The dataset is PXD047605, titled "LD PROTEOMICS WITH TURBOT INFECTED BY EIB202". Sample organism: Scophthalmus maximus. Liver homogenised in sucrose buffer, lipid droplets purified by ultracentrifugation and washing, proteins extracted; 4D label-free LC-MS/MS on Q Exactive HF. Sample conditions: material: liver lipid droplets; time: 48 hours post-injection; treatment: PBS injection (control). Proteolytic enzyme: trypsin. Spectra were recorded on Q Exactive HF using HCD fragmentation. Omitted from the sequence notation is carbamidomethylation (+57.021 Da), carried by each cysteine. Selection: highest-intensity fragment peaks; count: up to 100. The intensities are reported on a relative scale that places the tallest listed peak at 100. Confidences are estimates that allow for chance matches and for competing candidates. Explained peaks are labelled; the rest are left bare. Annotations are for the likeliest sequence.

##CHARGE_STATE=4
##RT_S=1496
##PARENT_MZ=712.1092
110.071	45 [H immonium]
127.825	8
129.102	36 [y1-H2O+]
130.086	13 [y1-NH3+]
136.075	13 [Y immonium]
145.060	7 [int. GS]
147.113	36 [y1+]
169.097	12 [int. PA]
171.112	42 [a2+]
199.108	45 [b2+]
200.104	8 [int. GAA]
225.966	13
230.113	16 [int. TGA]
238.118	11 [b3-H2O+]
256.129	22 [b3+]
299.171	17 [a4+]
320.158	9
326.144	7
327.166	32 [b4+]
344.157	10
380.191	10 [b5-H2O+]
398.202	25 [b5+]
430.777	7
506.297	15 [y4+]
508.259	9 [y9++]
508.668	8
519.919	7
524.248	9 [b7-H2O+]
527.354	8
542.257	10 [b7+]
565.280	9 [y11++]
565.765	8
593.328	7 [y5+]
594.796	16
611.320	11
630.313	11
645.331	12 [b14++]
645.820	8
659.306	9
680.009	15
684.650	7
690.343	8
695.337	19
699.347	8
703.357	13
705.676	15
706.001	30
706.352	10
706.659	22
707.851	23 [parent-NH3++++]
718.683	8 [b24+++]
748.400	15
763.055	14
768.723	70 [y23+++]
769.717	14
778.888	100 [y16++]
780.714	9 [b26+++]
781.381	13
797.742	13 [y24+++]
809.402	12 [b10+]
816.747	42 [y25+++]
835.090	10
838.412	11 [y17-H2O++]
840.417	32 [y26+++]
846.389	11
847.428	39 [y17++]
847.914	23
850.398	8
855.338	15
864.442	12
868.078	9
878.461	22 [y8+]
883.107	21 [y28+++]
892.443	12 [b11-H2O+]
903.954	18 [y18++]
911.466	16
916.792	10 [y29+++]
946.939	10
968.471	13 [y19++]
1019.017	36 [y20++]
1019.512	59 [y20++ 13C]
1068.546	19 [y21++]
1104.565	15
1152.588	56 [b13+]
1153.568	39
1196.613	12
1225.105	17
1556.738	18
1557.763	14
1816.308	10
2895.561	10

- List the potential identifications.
  PTGAAGSPAVTELHPAASTGGHGEVSPYVK
How sure: firm, 99%
Competing matches: nothing close

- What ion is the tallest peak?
  m/z 778.888 is labelled y16++, which refers to the last 16 residues (PAASTGGHGEVSPYVK), charge 2+.

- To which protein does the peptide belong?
  Regulator of telomere elongation helicase 1 (RTEL1, A0A6A4SV20), residues 29 to 58; it is shared, with other genes numbering 2.

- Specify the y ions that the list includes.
  y1, y4, y5, y8, y9, y11, y16, y17, y18, y19, y20, y21, y23, y24, y25, y26, y28 and y29.

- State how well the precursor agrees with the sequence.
  The expected m/z is 712.1083, making the error +1.2 ppm.